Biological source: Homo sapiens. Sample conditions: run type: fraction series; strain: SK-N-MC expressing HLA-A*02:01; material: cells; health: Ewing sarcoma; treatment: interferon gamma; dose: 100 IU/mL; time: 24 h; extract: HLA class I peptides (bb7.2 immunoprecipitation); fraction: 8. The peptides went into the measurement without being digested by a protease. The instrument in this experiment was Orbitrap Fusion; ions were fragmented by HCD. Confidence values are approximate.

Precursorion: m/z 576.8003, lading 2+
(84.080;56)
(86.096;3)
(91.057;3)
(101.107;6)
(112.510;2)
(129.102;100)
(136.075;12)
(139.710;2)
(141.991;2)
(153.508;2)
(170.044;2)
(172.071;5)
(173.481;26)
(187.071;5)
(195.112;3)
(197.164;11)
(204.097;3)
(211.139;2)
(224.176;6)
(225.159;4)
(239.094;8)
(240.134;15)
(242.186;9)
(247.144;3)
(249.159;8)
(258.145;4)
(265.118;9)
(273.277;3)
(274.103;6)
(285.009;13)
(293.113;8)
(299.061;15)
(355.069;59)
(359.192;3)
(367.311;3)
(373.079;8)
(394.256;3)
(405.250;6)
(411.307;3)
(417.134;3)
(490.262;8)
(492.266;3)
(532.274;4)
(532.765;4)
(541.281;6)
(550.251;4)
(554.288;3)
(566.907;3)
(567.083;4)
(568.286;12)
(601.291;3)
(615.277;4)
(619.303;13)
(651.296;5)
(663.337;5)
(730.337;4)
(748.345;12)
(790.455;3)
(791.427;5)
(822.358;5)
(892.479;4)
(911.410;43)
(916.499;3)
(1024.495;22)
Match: KLYEEKTGNA
Posterior probability: 99%
Other contenders: none found
Modified residues: none
Chemical formula: C50H81N13O18
Monoisotopic mass: 1151.5823 Da
Mass error: +3.3 ppm
Share of listed intensity explained: 40%
Cleavages seen: 9 of 9
Measured neutral mass: 1151.586 Da
Residues the ladder does not order: none
Explained peaks:
* 204.10 = y2
* 490.26 = y5
* 619.30 = y6
* 748.35 = y7
* 911.41 = y8
* 1024.50 = y9
* 242.19 = b2
* 405.25 = b3
* 663.34 = b5
* 791.43 = b6
* 892.48 = b7
* 532.27 = b9(2+)
* 187.07 = y2-NH3
* 601.29 = y6-H2O
* 730.34 = y7-H2O
* 224.18 = b2-H2O
* 225.16 = b2-NH3
* 101.11 = a1
* 568.29 = prec-NH3(2+)
* 359.19 = int(EKT)
* 550.25 = int(YEEK)
* 84.08 = immonium K-NH3
* 86.10 = immonium L/I
* 136.08 = immonium Y